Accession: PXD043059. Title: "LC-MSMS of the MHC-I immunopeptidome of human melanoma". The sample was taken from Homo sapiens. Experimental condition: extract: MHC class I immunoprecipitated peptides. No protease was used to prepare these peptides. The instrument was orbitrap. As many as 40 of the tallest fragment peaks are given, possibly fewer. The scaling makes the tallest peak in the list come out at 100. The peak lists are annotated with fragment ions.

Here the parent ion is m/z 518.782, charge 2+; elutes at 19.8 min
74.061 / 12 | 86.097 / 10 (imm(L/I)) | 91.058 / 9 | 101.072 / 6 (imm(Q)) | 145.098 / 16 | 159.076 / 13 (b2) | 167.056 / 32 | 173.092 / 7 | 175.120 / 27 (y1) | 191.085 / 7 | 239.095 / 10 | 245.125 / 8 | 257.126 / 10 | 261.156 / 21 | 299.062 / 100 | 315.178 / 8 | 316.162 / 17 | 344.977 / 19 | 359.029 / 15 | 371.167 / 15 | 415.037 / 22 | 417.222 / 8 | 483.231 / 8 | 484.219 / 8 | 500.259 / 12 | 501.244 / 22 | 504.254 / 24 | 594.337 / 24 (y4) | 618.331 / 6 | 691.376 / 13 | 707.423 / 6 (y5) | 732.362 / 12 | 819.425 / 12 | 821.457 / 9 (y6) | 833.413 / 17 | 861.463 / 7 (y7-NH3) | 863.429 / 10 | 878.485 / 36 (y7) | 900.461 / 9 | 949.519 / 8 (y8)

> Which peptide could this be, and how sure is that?
SAGNIYQKR (0.99)

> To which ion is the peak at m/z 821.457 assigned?
m/z 821.457 represents y6, namely the last 6 residues (NIYQKR), charge 1+.

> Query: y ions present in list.
y1, y4, y5, y6, y7 and y8.

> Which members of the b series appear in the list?
b2.

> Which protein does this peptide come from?
WD repeat-containing protein 81 (WDR81, Q562E7), residues 1276 to 1284.